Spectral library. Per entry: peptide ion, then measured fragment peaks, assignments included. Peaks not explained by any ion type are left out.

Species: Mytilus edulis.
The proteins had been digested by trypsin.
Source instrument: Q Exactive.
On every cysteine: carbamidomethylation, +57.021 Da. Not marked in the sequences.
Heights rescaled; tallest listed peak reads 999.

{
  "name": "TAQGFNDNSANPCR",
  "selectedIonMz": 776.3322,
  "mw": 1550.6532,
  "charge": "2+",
  "mz": [120.080,145.097,173.092,175.119,186.088,200.102,358.172,415.177,432.201,546.250,681.289,704.316,818.353,933.390,1047.422,1194.512,1251.506,1362.558],
  "intensity": [176,273,178,461,71,113,103,184,999,340,152,421,555,357,758,333,886,121],
  "label": ["imm(F)","a2","b2","y1","int(QG)","int(AQ)","b4","y3-NH3","y3","y4","y12-H2O 2+","y6","y7","y8","y9","y10","y11","y12-NH3"]
}
Conf.: 99%

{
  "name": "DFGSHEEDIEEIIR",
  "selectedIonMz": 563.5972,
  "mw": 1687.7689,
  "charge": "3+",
  "mz": [120.081,175.118,199.180,227.175,235.107,271.175,282.118,288.202,401.287,511.180,530.328,641.360,659.371,772.455,802.296,887.480,917.325,1016.518,1145.567],
  "intensity": [799,440,164,141,999,165,153,282,370,160,777,243,968,242,252,137,691,342,305],
  "label": ["imm(F)","y1","int(II-CO)","int(II)","a2","y2-NH3","int(GSH)","y2","y3","int(HEED)","y4","y5-H2O","y5","y6","b7","y7","b8","y8","y9"]
}
Conf.: 99%

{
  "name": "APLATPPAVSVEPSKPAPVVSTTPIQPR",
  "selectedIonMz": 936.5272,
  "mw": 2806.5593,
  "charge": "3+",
  "mz": [211.143,264.170,266.149,282.180,313.186,353.217,365.217,383.228,426.271,436.252,452.249,454.266,533.305,551.315,597.844,610.367,812.458,837.979,899.491,998.558,1129.123,1129.631,1177.655,1178.155,1194.679,1228.181,1265.710,1362.770,1674.950,1803.976,1990.102],
  "intensity": [86,60,90,240,132,131,319,69,81,140,81,130,68,64,56,124,71,77,216,150,90,152,621,999,327,87,64,701,368,77,67],
  "label": ["int(PL)","b3-H2O","int(PPA)","b3","int(PSK)","b4","int(PPAV)","int(PLAT)","a5","b5-H2O","int(PPAVS)","b5","b6-H2O","b6","y11 2+","y5","y7","y16 2+","y8","y9","y22 2+","y22 2+ iso1","y23 2+","y23 2+ iso1","y11","y24 2+","y12","y13","y16","y17","y19"]
}
Conf.: 99%

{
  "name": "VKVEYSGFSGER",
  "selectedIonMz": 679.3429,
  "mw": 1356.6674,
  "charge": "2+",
  "mz": [102.055,120.081,136.075,175.118,201.122,210.160,211.143,228.170,229.117,309.227,327.238,431.187,629.803,652.301,739.332,902.397,1013.424,1031.440,1130.507],
  "intensity": [55,53,91,205,61,52,56,281,75,78,159,49,179,177,362,516,59,754,999],
  "label": ["imm(E)","imm(F)","imm(Y)","y1","int(VE-CO)","b2-H2O","b2-NH3","b2","int(VE)","b3-H2O","b3","y4-NH3","y11 2+","y6","y7","y8","y9-H2O","y9","y10"]
}
Conf.: 99%